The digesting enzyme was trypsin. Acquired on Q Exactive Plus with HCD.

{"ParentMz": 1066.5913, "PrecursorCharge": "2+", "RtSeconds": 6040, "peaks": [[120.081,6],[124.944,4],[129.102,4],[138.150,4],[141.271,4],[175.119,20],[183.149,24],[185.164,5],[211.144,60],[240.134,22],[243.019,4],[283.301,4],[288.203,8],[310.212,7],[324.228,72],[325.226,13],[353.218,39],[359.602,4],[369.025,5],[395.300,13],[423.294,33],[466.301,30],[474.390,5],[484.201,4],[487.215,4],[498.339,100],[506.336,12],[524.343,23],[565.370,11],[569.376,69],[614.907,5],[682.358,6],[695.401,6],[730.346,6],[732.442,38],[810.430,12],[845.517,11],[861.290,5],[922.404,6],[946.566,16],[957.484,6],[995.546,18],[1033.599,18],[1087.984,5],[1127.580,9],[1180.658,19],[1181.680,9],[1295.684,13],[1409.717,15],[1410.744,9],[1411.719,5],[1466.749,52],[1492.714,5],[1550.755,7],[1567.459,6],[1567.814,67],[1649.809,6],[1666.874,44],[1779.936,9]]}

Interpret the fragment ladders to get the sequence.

The precursor at m/z 1066.5913, charge 2+, has a neutral mass of 2131.168 Da.

From the C-terminus, the y series, with water plus one proton (19.018) as its origin:
y1 175.119: +156.101 = R
y2 288.203: +113.084 = L/I
y4 498.339: +210.136 = maybe L/I + P; order not shown
y5 569.376: +71.037 = A
y6 732.442: +163.066 = Y
y7 845.517: +113.075 = L/I
y8 946.566: +101.049 = T
y9 1033.599: +87.033 = S
y10 1180.658: +147.059 = F
y11 1295.684: +115.026 = D
y12 1409.717: +114.033 = N
y13 1466.749: +57.032 = G
y14 1567.814: +101.065 = T
y15 1666.874: +99.060 = V
Last y ion to whole peptide (MH+): 465.30 = a gap that this step does not resolve

b ions: N-terminus first, starting mass one proton (1.007):
b? 240.134: +239.127 = a gap that this step does not resolve
b? 353.218: +113.084 = L/I
b? 466.301: +113.083 = L/I
b? 565.370: +99.069 = V

The steps fix {239.127}LLVTGNDFSTLYA{210.136}LR, where a mass stands for residues that they leave open. Each L may be isoleucine.

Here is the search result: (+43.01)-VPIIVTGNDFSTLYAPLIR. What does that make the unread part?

The gap of 239.127 is (+43.01)-VP, calculated 239.127.
The gap of 210.136 is PL, calculated 210.137.
Whole peptide: calculated 2131.168 Da, measured 2131.168.

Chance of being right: 85%
Ion assignments: 175.12 is y1, 288.20 is y2, 498.34 is y4, 569.38 is y5, 732.44 is y6, 845.52 is y7, 946.57 is y8, 1033.60 is y9, 1180.66 is y10, 1295.68 is y11, 1409.72 is y12, 1466.75 is y13, 1567.81 is y14, 1666.87 is y15, 1779.94 is y16, 995.55 is y18++, 240.13 is b2, 353.22 is b3, 466.30 is b4, 565.37 is b5, 1550.76 is y14-NH3, 325.23 is a3, 183.15 is internal PI-CO, 211.14 is internal PI, 324.23 is internal PII, 423.29 is internal PIIV, 524.34 is internal PIIVT, 120.08 is Imm-F